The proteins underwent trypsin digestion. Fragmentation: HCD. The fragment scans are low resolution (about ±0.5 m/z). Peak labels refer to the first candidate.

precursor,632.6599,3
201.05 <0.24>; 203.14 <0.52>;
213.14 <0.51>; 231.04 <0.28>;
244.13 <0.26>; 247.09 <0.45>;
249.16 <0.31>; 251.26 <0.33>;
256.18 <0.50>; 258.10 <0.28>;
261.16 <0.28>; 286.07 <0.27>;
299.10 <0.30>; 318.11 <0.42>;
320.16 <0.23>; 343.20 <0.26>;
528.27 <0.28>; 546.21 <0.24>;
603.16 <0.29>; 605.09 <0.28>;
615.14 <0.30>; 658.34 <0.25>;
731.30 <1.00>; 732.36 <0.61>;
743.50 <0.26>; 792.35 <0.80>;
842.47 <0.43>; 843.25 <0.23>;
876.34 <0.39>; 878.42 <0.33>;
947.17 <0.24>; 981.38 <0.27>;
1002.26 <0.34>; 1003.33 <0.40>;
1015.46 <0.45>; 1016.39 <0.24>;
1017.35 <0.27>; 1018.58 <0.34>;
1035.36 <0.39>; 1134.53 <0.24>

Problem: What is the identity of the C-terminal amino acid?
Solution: Residue: arginine (R).

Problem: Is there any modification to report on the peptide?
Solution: Negative.

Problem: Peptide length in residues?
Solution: The peptide is 16 residues long.

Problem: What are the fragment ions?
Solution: 343.20 is y(3) | 603.16 is y(5) | 731.30 is y(6) | 878.42 is y(7) | 1015.46 is y(8) | 658.34 is y(10)^2 | 743.50 is y(12)^2 | 792.35 is y(13)^2 | 528.27 is y(13)^3 | 842.47 is y(14)^2 | 213.14 is b(2) | 1018.58 is b(9) | 1134.53 is y(9)-H2O | 732.36 is y(6)+i | 1016.39 is y(8)+i

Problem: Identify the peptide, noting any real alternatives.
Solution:
1. IVTPAVYHHFQMEAPR | 99%

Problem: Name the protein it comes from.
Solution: Holliday junction branch migration complex subunit RuvB (ruvB, O32055), residues 317 to 332.

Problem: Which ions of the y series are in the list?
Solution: y3, y5, y6, y7, y8, y10, y12, y13 and y14.